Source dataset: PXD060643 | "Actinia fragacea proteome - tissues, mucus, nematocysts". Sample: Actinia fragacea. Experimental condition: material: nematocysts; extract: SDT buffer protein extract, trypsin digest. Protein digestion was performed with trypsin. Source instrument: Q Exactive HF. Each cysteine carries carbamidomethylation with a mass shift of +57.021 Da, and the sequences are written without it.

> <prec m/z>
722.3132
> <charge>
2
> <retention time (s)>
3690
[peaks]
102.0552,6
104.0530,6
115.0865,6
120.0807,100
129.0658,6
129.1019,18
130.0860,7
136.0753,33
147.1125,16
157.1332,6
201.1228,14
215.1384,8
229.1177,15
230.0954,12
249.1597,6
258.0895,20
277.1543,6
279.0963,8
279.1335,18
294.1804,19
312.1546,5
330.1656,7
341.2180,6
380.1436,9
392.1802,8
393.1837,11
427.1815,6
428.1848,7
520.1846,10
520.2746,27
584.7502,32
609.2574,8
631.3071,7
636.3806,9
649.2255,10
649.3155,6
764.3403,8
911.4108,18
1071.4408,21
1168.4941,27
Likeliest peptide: GAFPCFDEPEFK
How sure: confident, 99%
Not ruled out: -
Error: -4.0 ppm; Bond coverage: 9 of 11; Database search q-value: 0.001; Protein match: Uncharacterized protein LOC116297746 (LOC116297746, A0A6P8I265)
Fragment ions: 102.0552 is E immonium | 120.0807 is F immonium | 129.0658 is b2 | 129.1019 is y1-H2O | 130.0860 is y1-NH3 | 147.1125 is y1 | 230.0954 is int. PC-CO | 258.0895 is int. PC | 277.1543 is y2-NH3 | 294.1804 is y2 | 520.1846 is int. PCFD | 520.2746 is y4 | 584.7502 is y9 2+ | 631.3071 is y5-H2O | 649.2255 is int. PCFDE | 649.3155 is y5 | 764.3403 is y6 | 911.4108 is y7 | 1071.4408 is y8 | 1168.4941 is y9